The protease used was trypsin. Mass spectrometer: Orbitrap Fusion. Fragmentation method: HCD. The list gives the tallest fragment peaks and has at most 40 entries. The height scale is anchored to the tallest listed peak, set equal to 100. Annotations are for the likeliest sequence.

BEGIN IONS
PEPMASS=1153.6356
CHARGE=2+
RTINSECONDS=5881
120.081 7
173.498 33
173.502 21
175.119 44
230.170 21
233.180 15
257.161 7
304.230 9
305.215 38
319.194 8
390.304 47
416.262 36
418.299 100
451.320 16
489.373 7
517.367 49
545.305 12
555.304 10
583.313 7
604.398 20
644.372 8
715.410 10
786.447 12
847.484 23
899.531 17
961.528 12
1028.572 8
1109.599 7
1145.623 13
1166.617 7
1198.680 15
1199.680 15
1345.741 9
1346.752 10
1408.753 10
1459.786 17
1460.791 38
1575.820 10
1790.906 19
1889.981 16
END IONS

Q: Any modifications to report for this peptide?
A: Yes, the peptide has a TMTpro tag on the N-terminus.

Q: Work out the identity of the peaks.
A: 175.119 -> y1 +R, 416.262 -> y4 +AAV, 545.305 -> y5 +E, 644.372 -> y6 +V, 715.410 -> y7 +A, 786.447 -> y8 +A, 899.531 -> y9 +L, 1028.572 -> y10 +E, 1198.680 -> y12 +GL, 1345.741 -> y13 +F, 1459.786 -> y14 +N, 418.299 -> b1 +(tmtpro)-L, 517.367 -> b2 +V, 604.398 -> b3 +S, 847.484 -> b5 +QD, 961.528 -> b6 +N, 257.161 -> y2-NH3, 390.304 -> a1, 489.373 -> a2, 120.081 -> immonium F, 305.215 -> tag ion, 1199.680 -> y12 isotope, 1346.752 -> y13 isotope

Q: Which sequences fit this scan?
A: (tmtpro)-LVSQDNFGLELAAVEAAVR
Confidence in the match: 0.99

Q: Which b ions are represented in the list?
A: b1, b2, b3, b5 and b6.

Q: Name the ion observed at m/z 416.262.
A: The peak at m/z 416.262 is the ion y4, which here means the last 4 residues (AAVR), charge 1+.

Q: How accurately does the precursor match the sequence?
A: m/z calculated: 1153.6374. Resulting error: -1.6 ppm.